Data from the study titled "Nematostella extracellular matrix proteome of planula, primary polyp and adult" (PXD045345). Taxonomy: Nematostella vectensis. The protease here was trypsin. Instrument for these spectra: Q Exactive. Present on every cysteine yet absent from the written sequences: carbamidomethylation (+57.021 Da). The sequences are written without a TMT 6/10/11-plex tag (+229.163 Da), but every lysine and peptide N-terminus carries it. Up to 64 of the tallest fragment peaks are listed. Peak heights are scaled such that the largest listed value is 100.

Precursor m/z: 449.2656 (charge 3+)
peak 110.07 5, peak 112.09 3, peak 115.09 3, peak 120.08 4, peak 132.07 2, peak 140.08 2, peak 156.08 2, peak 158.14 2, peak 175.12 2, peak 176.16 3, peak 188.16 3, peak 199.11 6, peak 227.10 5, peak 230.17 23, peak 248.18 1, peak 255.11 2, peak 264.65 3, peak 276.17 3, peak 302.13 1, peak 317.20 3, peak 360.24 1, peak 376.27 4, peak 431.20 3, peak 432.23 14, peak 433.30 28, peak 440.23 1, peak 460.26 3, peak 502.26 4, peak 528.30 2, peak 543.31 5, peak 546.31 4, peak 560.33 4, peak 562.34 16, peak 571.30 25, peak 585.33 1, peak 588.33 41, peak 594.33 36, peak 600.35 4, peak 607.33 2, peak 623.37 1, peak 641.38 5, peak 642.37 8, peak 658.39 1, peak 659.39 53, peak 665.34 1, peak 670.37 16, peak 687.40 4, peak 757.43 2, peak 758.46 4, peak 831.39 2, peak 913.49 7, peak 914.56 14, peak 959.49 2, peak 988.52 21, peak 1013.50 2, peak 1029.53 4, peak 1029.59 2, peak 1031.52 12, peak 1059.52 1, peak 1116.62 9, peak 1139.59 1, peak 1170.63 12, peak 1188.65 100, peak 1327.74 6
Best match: SDRVPEGK
Reliability: confident
Modified residues: only the fixed ones | Theoretical neutral mass: 1344.7767 Da | Cleavages seen: 7 of 7 | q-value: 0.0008 | Protein: Coatomer subunit gamma (NEMVEDRAFT_v1g186367, A7S6Q5) | Position in protein: 823-830 | Neutral mass: 1344.775 Da
Annotation: 659.39 (y_4), 588.33 (b_3), 433.30 (y_2), 571.30 (b_3-NH3), 230.17 (intact tag), 562.34 (y_3), 670.37 (b_4-NH3), 914.56 (y_6), 432.23 (b_2), 913.49 (b_6), 199.11 (internal-PE-CO), 227.10 (internal-PE), 641.38 (y_4-H2O), 376.27 (y_1), 560.33 (a_3), 758.46 (y_5), 687.40 (b_4), 317.20 (b_1), 112.09 (Imm-R-NH3), 1029.59 (y_7)